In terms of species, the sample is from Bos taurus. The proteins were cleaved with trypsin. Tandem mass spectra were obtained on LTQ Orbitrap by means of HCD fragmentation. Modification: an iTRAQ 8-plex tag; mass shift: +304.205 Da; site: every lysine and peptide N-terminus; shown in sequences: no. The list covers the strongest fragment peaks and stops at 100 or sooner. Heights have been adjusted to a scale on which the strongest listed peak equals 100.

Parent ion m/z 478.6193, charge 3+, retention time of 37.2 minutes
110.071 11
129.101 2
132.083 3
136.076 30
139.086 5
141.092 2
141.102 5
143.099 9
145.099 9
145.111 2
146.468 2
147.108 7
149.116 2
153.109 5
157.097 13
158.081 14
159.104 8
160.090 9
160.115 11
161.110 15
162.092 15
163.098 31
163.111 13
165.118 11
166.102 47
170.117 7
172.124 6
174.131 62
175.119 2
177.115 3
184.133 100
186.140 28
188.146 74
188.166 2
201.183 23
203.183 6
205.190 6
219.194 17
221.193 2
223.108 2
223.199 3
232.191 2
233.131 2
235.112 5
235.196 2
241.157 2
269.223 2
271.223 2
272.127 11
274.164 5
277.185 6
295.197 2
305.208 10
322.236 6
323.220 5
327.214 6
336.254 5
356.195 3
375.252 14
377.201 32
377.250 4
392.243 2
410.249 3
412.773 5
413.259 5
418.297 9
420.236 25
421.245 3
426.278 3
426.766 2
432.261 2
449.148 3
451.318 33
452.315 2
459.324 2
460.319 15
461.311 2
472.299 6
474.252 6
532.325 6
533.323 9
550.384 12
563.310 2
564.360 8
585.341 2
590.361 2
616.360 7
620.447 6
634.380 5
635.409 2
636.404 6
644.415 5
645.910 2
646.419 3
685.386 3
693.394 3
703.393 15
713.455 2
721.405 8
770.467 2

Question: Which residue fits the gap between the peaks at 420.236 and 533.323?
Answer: gap=113.087; residue=leucine or isoleucine (L/I); residue mass=113.084

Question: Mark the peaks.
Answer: 451.318 is y1 +K, 550.384 is y2 +V, 713.455 is y3 +Y, 420.236 is b1 +D, 533.323 is b2 +L, 634.380 is b3 +T, 721.405 is b4 +S, 616.360 is b3-H2O, 703.393 is b4-H2O, 392.243 is a1, 136.076 is imm Y

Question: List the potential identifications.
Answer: DLTSYVK (0.95)

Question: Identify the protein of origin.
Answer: Lysozyme C, tracheal isozyme (Q27996), residues 137 to 143 (not unique: other genes encoding it, 2).